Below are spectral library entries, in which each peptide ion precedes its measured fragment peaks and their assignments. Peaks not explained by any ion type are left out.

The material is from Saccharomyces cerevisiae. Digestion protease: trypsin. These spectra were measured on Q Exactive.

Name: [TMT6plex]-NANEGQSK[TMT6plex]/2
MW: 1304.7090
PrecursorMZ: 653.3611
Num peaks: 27
186.088 39 internal AN
230.171 999 whole tag
316.219 182 a1
344.214 407 b1
376.276 242 y1
387.256 158 a2
415.251 216 b2
463.308 259 y2
501.300 42 a3
529.294 219 b3
574.341 41 y3-17
591.365 82 y3
630.340 145 a4
644.355 87 parent-18^2
644.849 316 parent-17^2
648.388 331 y4
658.336 262 b4
715.359 159 b5
759.420 74 y5-18
777.429 135 y5
815.422 85 a6
843.415 144 b6
891.472 204 y6
902.449 51 a7
930.447 86 b7
944.498 28 y7-18
962.511 162 y7
Confidence: very high, 99%

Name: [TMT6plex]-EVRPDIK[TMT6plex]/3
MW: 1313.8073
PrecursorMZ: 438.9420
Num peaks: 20
112.087 197 imm(R-17)
185.092 68 internal PD-28
213.088 225 internal PD
230.171 821 whole tag
307.695 290 b3^2
331.219 174 a1
351.224 63 y4^2
359.213 559 b1
376.276 737 y1
413.735 999 b5^2
420.763 68 y5-17^2
430.287 83 a2
458.282 314 b2
468.258 124 internal VRPD
478.809 452 y6^2
489.361 837 y2
597.357 478 b3-17
604.388 258 y3
701.441 481 y4
809.436 310 b5-17
Confidence: very high, 99%

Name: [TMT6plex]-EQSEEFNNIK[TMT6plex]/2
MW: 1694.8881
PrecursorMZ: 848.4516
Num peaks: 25
120.081 50 imm(F)
230.171 999 whole tag
331.219 158 a1
359.213 333 b1
376.277 442 y1
459.279 74 a2
487.272 168 b2
489.362 103 y2
574.306 102 b3
603.404 140 y3
675.353 87 a4
703.347 143 b4
717.448 92 y4
804.396 63 a5
832.391 274 b5
839.941 99 parent-17^2
864.517 146 y5
951.467 62 a6
979.461 105 b6
1093.501 142 b7
1122.607 43 y7
1179.548 38 a8
1190.519 39 b8-17
1207.548 211 b8
1209.633 76 y8
Confidence: very high, 99%

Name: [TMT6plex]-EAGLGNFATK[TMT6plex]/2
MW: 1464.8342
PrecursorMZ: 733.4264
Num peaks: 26
120.081 119 imm(F)
230.171 999 whole tag
331.219 152 a1
359.214 185 b1
376.277 309 y1
402.256 32 a2
430.251 103 b2
477.325 115 y2
487.273 140 b3
548.362 94 y3
572.362 67 a4
600.358 93 b4
657.378 61 b5
695.431 61 y4
724.420 59 parent-18^2
724.913 34 parent-17^2
743.426 52 a6
771.422 117 b6
809.473 29 y5
866.494 98 y6
890.494 43 a7
918.490 104 b7
989.528 60 b8
1036.604 60 y8
1090.573 34 b9
1107.638 81 y9
Confidence: very high, 99%

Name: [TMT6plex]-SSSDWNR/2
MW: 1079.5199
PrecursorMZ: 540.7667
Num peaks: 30
112.087 116 imm(R-17)
158.093 122 y1-17
159.092 485 imm(W)
175.119 465 y1
230.171 279 whole tag
272.136 134 y2-17
274.119 30 internal DW-28
289.163 60 y2
289.208 49 a1
301.131 26 internal WN
302.114 30 internal DW
317.203 96 b1
376.240 25 a2
404.236 62 b2
458.216 101 y3-17
463.273 38 a3
473.258 26 b3-18
475.243 578 y3
491.268 78 b3
531.763 30 parent-18^2
532.255 30 parent-17^2
573.245 26 y4-17
588.284 56 b4-18
590.269 30 y4
606.295 999 b4
677.302 29 y5
764.333 53 y6
764.381 50 a5
792.375 87 b5
906.422 24 b6
Confidence: very high, 99%